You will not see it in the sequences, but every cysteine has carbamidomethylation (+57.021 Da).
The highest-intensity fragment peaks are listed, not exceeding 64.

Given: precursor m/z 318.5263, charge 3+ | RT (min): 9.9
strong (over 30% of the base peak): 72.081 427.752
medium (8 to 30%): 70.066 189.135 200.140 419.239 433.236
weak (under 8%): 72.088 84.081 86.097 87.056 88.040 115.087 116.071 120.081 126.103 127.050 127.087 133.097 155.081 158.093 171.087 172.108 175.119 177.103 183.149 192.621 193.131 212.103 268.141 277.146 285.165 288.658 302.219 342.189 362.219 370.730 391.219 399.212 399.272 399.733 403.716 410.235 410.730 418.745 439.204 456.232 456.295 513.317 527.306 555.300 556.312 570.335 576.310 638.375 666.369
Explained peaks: 189.14 (y1) | 302.22 (y2) | 399.27 (y3) | 200.14 (y3^2) | 456.30 (y4) | 513.32 (y5) | 570.34 (y6) | 370.73 (y7^2) | 427.75 (y8^2) | 192.62 (b3^2) | 555.30 (b6) | 172.11 (y1-NH3) | 362.22 (y7-NH3^2) | 419.24 (y8-NH3^2) | 527.31 (a6) | 127.09 (int(GP-CO)) | 155.08 (int(GP)) | 212.10 (int(GGP)) | 285.17 (int(NR[Methyl])) | 342.19 (int(NR[Methyl]G)) | 399.21 (int(NR[Methyl]GG)) | 70.07 (Imm-P) | 72.08 (Imm-V) | 86.10 (Imm-L/I) | 87.06 (Imm-N)
Top candidate: VNR[Methyl]GGGPIR[Methyl]
ID confidence: very likely
Other possibilities: none found
Calculated mass: 952.5566 Da; Precursor mass error: +0.4 ppm; Cleavages seen: 8 of 8; Neutral mass: 952.557 Da; Residues whose order the peaks leave open: none

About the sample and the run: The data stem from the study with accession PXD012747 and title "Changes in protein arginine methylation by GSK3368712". Organism: Homo sapiens. Enzyme: trypsin. For these spectra the fragmentation method was HCD.